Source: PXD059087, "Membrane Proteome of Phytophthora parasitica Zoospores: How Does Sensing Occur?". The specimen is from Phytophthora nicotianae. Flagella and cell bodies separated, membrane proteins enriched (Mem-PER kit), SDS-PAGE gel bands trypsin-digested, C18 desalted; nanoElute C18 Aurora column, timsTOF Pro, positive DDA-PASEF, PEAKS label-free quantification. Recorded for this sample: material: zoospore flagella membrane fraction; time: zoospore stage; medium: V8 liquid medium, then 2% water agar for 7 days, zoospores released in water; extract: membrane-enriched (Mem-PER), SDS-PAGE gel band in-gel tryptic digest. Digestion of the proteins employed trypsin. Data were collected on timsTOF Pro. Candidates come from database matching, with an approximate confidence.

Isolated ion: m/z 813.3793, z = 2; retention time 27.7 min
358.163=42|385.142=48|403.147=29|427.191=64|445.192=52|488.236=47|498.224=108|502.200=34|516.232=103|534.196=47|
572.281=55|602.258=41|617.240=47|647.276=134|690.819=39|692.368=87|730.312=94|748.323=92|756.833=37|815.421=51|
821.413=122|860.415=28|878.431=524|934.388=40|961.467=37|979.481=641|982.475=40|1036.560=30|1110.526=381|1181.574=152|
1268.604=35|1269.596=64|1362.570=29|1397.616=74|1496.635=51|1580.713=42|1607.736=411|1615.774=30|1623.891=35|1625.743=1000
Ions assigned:
ion	m/z
b_3	358.16
int. DESA	403.15
b_4-H2O	427.19
b_4	445.19
a_5	488.24
b_5-H2O	498.22
b_5	516.23
b_6	647.28
y_13-NH3(2+)	690.82
y_6	692.37
b_7-H2O	730.31
b_7	748.32
y_14(2+)	756.83
y_7	821.41
y_8-H2O	860.42
y_8	878.43
b_9	934.39
y_9-H2O	961.47
y_9	979.48
y_10	1110.53
y_11	1181.57
y_12	1268.60
b_13-H2O	1362.57
prec	1625.74
Sequences that fit: {"LDESAMTGESDLMVK": "99%"}
Chemical formula: C66H112N16O27S2
Precursor error: +7.1 ppm
Matched intensity: 78%
Measured neutral mass: 1624.744 Da